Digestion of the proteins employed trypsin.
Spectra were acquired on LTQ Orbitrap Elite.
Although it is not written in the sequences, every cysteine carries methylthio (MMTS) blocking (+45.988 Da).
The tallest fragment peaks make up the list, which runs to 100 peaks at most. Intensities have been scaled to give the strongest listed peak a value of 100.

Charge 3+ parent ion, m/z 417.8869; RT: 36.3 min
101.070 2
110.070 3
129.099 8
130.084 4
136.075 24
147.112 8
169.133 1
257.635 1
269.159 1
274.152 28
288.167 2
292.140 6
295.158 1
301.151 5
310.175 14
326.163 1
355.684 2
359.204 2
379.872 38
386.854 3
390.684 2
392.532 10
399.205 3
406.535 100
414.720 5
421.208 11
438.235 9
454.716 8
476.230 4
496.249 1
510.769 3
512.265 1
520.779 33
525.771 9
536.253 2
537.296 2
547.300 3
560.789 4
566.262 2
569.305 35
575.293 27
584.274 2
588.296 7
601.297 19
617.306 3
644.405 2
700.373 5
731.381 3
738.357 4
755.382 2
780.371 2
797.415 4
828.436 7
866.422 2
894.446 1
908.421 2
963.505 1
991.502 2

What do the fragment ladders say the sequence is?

A neutral mass of 1250.639 Da follows from the precursor at m/z 417.8869 with charge 3+.

y-ion ladder, read starting at the C-terminus, from H2O plus a proton (19.018):
y1 147.112: +128.094 = K
y2 310.175: +163.063 = Y
y3 438.235: +128.060 = Q
y4 601.297: +163.062 = Y
y5 700.373: +99.076 = V
y6 797.415: +97.042 = P
From the last y ion to the intact peptide (MH+): 454.23 = a stretch of undetermined residues

The steps fix [gap 454.23]PVYQYK, where a mass stands for residues that they leave open.

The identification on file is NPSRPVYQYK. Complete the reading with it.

- NPSR: calculated 454.229, observed 454.23
Calculated mass 1250.641 Da; observed 1250.639 Da.

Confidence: 0.99
Marked peaks:
y9+++	379.872
y9++	569.305
y8++	520.779
Imm-Y	136.075
y4+	601.297
y2+	310.175
y3-NH3+	421.208
y3+	438.235
y1+	147.112
y5+	700.373
y4++	301.151
y9-NH3++	560.789
y6+	797.415
y1-NH3+	130.084
b7-NH3++	399.205
y4-NH3+	584.274
Imm-Q	101.070
y8-NH3++	512.265